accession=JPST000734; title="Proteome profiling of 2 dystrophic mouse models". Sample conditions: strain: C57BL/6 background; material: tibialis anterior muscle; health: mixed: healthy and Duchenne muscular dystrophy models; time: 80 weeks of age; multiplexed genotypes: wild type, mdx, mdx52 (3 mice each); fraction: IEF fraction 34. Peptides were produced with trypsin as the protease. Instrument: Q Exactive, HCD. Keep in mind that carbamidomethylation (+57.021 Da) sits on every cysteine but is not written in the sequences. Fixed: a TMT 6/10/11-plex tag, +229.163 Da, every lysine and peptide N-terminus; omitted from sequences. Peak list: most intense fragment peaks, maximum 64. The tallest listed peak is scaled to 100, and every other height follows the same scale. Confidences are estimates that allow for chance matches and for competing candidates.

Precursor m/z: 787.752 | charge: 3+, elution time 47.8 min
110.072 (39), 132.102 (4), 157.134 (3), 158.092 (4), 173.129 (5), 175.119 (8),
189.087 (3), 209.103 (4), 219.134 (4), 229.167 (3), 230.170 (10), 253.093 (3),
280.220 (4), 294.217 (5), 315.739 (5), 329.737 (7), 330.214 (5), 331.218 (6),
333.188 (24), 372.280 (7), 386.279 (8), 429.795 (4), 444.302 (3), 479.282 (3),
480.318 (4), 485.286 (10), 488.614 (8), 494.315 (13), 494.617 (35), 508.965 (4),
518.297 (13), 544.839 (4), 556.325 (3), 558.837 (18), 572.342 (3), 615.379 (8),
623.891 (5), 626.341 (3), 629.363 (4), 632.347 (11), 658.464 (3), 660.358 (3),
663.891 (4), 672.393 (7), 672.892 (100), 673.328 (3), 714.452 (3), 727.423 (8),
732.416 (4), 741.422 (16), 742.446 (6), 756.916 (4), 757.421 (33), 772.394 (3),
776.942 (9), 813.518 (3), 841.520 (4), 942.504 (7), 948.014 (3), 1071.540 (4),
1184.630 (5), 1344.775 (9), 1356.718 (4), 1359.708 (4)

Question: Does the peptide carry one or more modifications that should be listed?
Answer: Yes, this peptide has oxidation on M14.

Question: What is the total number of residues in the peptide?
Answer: Peptide length = 17 residues.

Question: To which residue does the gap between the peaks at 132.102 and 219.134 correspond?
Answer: The gap amounts to 87.032; the matching residue is serine (S) at residue mass 87.032.

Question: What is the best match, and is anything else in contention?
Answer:
1. KAISEELDHALNDM(ox)TSI [99%]

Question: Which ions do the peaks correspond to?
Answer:
- immonium H, 110.072
- y1, 132.102
- int(TS), 189.087
- int(HA), 209.103
- y2, 219.134
- cleaved tag, 230.170
- int(DH), 253.093
- b1²⁺, 294.217
- b2²⁺, 329.737
- b3²⁺, 386.279
- b4²⁺, 429.795
- b5²⁺, 494.315
- b6²⁺, 558.837
- b7²⁺, 615.379
- b2, 658.464
- b8-H2O²⁺, 663.891
- b8²⁺, 672.892
- b9-H2O²⁺, 732.416
- b9²⁺, 741.422
- b10²⁺, 776.942
- b13²⁺, 948.014
- b8, 1344.775

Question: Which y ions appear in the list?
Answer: y1 and y2.

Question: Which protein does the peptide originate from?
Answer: Tropomyosin alpha-1 chain (Tpm1, P58771), residues 268 to 284.